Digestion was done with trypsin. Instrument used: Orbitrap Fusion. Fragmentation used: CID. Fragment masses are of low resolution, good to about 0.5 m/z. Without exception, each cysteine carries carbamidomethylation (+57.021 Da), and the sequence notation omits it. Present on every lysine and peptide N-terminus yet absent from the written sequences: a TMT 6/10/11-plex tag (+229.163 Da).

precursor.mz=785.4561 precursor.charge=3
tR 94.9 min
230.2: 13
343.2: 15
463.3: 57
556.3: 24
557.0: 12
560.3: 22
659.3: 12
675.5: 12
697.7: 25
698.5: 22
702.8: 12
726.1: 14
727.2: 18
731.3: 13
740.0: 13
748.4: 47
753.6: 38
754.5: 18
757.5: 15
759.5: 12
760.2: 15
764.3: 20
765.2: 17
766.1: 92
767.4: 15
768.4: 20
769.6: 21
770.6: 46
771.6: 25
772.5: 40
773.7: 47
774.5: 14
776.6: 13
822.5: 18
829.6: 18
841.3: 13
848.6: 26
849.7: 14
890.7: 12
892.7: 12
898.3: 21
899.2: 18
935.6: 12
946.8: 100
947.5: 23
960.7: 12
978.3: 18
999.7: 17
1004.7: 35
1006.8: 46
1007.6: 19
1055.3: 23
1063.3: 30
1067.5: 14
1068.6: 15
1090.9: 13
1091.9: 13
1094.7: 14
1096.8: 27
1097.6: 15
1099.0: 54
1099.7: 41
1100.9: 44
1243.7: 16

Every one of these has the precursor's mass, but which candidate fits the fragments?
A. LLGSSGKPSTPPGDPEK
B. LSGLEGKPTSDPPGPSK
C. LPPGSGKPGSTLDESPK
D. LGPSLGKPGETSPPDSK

Candidate D: LGPSLGKPGETSPPDSK. How many b and y ions match? 3 for A, 7 for B, 4 for C and 14 for D.

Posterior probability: 99%
Fragment assignments: 463.3 y2; 675.5 y4; 772.5 y5; 960.7 y7; 1243.7 y10; 829.6 y12²⁺; 978.3 y15²⁺; 1006.8 y16²⁺; 343.2 b1; 748.4 b11²⁺; 946.8 b15²⁺; 560.3 y3-H2O; 556.3 b7²⁺ or a4